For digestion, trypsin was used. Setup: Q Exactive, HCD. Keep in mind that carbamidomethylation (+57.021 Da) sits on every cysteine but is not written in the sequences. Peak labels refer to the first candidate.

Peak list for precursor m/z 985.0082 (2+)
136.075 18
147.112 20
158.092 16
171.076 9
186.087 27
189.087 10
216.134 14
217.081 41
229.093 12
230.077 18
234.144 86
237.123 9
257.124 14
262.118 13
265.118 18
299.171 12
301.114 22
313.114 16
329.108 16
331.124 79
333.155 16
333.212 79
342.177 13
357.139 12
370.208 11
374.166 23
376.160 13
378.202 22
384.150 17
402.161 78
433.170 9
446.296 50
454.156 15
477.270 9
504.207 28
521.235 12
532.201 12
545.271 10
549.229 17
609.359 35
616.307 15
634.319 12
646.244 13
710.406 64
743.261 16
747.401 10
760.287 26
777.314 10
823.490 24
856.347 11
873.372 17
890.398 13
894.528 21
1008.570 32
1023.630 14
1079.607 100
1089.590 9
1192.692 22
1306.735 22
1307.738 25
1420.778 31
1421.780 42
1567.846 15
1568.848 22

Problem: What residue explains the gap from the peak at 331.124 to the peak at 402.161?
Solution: The interval measures 71.037 and matches alanine (A), residue mass 71.037.

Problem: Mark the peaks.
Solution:
| m/z | ion |
|---|---|
| 147.112 | y1 +K |
| 234.144 | y2 +S |
| 333.212 | y3 +V |
| 446.296 | y4 +I |
| 609.359 | y5 +Y |
| 710.406 | y6 +T |
| 823.490 | y7 +I |
| 894.528 | y8 +A |
| 1008.570 | y9 +N |
| 1079.607 | y10 +A |
| 1192.692 | y11 +I |
| 1306.735 | y12 +N |
| 1420.778 | y13 +N |
| 1567.846 | y14 +F |
| 217.081 | b2 +TD |
| 331.124 | b3 +N |
| 402.161 | b4 +A |
| 549.229 | b5 +F |
| 777.314 | b7 +NN |
| 890.398 | b8 +I |
| 216.134 | y2-H2O |
| 313.114 | b3-H2O |
| 384.150 | b4-H2O |
| 532.201 | b5-NH3 |
| 646.244 | b6-NH3 |
| 760.287 | b7-NH3 |
| 873.372 | b8-NH3 |
| 189.087 | a2 |
| 374.166 | a4 |
| 521.235 | a5 |
| 158.092 | internal NA-CO |
| 186.087 | internal NA |
| 229.093 | internal NN |
| 230.077 | internal DN |
| 237.123 | internal TY-CO |
| 257.124 | internal ANA |
| 262.118 | internal FN |
| 265.118 | internal TY |
| 299.171 | internal NIA |
| 301.114 | internal DNA |
| 333.155 | internal NAF |
| 342.177 | internal NNI |
| 370.208 | internal IANA |
| 376.160 | internal FNN |
| 378.202 | internal ITY |
| 477.270 | internal TYIV |
| 136.075 | Y immonium |
| 1307.738 | y12 M+1 |
| 1421.780 | y13 M+1 |
| 1568.848 | y14 M+1 |

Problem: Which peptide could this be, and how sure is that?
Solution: TDNAFNNIANAITYIVSK, probability 99%

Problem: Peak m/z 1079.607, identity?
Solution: Peak at m/z 1079.607, assigned y10: the last 10 residues (ANAITYIVSK), charge 1+.

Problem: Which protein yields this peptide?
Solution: Methyl-accepting chemotaxis sensory transducer (Cthe_3156, A3DK72, Acetivibrio thermocellus), residues 322 to 339.

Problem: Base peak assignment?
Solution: The ion at m/z 1079.607 is y10, corresponding to the last 10 residues (ANAITYIVSK), charge 1+.